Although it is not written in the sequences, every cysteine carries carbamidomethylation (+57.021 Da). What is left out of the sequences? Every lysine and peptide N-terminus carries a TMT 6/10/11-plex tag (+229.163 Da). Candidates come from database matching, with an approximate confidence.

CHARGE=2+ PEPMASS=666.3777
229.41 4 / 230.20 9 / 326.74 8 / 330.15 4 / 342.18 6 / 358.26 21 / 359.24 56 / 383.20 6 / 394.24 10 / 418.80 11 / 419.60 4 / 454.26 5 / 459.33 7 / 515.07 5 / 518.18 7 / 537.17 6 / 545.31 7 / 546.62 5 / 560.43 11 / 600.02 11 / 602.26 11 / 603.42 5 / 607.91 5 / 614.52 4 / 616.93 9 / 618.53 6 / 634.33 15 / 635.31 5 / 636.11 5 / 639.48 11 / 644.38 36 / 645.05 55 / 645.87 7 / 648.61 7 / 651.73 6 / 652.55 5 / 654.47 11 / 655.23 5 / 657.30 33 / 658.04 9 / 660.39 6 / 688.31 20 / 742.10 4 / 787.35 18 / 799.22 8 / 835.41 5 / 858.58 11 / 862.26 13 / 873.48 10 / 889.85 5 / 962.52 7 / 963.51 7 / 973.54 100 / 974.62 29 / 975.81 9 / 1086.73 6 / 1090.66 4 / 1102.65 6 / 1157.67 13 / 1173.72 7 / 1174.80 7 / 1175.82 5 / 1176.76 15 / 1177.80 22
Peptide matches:
1. QTTQVADLAR	confident, 99%
Mods: only the fixed ones
Monoisotopic mass: 1330.7408 Da
Explained intensity: 46%
From protein: ATP-dependent RNA helicase (PAPYR_9667, A0ABQ8UEX4)
Precursor neutral mass: 1330.741 Da
Peptide ends: one end was not made by the enzyme
Order taken from the database: none
Explained peaks:
229.41 4 = ? / 230.20 9 = ? / 326.74 8 = ? / 330.15 4 = ? / 342.18 6 = y3-NH3 / 358.26 21 = b1 / 359.24 56 = y3 / 383.20 6 = ? / 394.24 10 = ? / 418.80 11 = ? / 419.60 4 = ? / 454.26 5 = ? / 459.33 7 = b2 / 515.07 5 = ? / 518.18 7 = ? / 537.17 6 = ? / 545.31 7 = y5 / 546.62 5 = ? / 560.43 11 = b3 / 600.02 11 = ? / 602.26 11 = ? / 603.42 5 = ? / 607.91 5 = ? / 614.52 4 = ? / 616.93 9 = ? / 618.53 6 = ? / 634.33 15 = ? / 635.31 5 = ? / 636.11 5 = ? / 639.48 11 = ? / 644.38 36 = y6 / 645.05 55 = ? / 645.87 7 = ? / 648.61 7 = ? / 651.73 6 = ? / 652.55 5 = ? / 654.47 11 = ? / 655.23 5 = ? / 657.30 33 = precursor-H2O^2 / 658.04 9 = ? / 660.39 6 = a4 / 688.31 20 = b4 / 742.10 4 = ? / 787.35 18 = b5 / 799.22 8 = ? / 835.41 5 = ? / 858.58 11 = b6 / 862.26 13 = ? / 873.48 10 = y8 / 889.85 5 = ? / 962.52 7 = ? / 963.51 7 = ? / 973.54 100 = b7 / 974.62 29 = ? / 975.81 9 = ? / 1086.73 6 = b8 / 1090.66 4 = ? / 1102.65 6 = ? / 1157.67 13 = b9 / 1173.72 7 = ? / 1174.80 7 = ? / 1175.82 5 = ? / 1176.76 15 = ? / 1177.80 22 = ?

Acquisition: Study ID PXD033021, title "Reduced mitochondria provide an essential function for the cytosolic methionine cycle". Organism(s): Paratrimastix pyriformis. Recorded for this sample: material: cells; tmt channels: differential centrifugation subcellular fractions (LOPIT). For digestion, trypsin was used. Measured on Orbitrap Fusion (CID). Fragment masses are of low resolution, good to about 0.5 m/z.